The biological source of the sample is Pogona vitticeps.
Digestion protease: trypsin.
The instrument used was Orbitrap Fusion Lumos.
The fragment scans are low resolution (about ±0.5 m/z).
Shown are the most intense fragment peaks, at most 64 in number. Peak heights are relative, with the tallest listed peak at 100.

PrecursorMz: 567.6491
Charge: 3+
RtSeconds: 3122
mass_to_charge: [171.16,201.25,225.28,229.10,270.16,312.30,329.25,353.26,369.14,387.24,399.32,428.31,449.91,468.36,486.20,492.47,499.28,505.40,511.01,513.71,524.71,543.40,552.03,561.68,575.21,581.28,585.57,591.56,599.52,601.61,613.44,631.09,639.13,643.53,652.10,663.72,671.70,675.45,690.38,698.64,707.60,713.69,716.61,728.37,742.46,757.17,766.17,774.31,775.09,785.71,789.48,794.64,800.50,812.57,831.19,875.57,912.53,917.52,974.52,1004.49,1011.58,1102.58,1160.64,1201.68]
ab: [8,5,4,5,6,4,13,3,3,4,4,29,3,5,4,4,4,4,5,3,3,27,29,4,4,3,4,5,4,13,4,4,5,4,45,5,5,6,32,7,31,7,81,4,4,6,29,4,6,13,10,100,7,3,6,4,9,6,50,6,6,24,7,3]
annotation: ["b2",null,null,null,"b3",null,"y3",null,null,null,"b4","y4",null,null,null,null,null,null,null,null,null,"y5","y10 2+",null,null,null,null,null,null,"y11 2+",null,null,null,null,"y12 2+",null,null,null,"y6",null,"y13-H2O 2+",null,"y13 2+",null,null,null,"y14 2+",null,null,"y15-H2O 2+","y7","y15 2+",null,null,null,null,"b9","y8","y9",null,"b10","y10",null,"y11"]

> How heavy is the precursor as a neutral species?
Taking the proton mass 1.00728 off the m/z and then multiplying by 3 gives 1699.925 Da.

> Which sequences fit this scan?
{"LGVETVKGQVFDVGPR": "99%"}

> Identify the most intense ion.
That's y15 2+ at m/z 794.64, in other words the last 15 residues (GVETVKGQVFDVGPR), charge 2+.

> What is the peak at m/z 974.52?
At m/z 974.52: y9, corresponding to the last 9 residues (GQVFDVGPR), charge 1+.